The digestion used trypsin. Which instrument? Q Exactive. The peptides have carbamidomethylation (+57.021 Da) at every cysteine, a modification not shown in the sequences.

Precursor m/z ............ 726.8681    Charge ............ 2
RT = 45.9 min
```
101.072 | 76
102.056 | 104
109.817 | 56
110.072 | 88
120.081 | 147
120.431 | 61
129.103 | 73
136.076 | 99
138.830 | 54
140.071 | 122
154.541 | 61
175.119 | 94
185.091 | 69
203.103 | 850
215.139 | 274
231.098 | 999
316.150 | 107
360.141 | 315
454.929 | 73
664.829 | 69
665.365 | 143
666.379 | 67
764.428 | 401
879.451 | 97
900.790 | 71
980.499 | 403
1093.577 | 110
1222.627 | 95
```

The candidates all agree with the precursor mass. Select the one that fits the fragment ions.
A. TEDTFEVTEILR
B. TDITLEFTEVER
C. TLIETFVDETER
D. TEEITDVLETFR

TEEITDVLETFR, choice D. b and y ion matches: 3 for A, 1 for B, 2 for C and 9 for D.

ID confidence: 99%
Fragment annotation:
ion	m/z
E immonium	102.056
F immonium	120.081
y1	175.119
a2	203.103
int IT	215.139
b2	231.098
int TDV	316.150
b3	360.141
y5	665.365
y6	764.428
y7	879.451
y8	980.499
y9	1093.577
y10	1222.627